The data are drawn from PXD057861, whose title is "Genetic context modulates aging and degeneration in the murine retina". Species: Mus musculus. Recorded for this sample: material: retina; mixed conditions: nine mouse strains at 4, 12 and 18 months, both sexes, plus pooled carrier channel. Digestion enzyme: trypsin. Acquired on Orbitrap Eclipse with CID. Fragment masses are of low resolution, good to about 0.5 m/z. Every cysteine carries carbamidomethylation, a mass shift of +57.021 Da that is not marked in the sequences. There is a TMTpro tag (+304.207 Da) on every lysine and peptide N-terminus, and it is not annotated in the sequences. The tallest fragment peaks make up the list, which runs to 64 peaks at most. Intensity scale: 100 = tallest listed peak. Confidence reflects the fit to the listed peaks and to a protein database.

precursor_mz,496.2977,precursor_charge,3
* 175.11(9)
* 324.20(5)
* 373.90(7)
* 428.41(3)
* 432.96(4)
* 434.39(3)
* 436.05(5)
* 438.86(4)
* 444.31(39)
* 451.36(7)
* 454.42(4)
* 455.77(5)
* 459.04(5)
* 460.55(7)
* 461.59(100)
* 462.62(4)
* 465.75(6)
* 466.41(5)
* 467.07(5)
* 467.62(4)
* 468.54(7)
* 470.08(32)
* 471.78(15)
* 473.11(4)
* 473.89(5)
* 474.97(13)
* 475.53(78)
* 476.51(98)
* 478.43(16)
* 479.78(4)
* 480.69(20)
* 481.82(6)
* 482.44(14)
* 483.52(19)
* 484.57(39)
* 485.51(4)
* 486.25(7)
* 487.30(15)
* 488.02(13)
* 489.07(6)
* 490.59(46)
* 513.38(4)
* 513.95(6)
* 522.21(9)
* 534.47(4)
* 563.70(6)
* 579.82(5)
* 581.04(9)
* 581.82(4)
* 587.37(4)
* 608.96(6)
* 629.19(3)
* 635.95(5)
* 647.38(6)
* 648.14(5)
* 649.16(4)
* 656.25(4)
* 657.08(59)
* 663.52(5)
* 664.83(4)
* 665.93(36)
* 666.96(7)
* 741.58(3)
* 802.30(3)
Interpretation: RGEVPAELRR (strong, 90%)
Elemental formula: C57[13C]7H112N20[15N]2O18
Monoisotopic mass: 1485.8700 Da
Explained intensity: 19%
Order not shown by the fragments: R1-E3, P5-E7, L8-R9
Marked peaks: 175.11 [y1+], 444.31 [y3+], 741.58 [y6+], 647.38 [b3+], 522.21 [b7++], 657.08 [b9++], 490.59 [prec-H2O+++]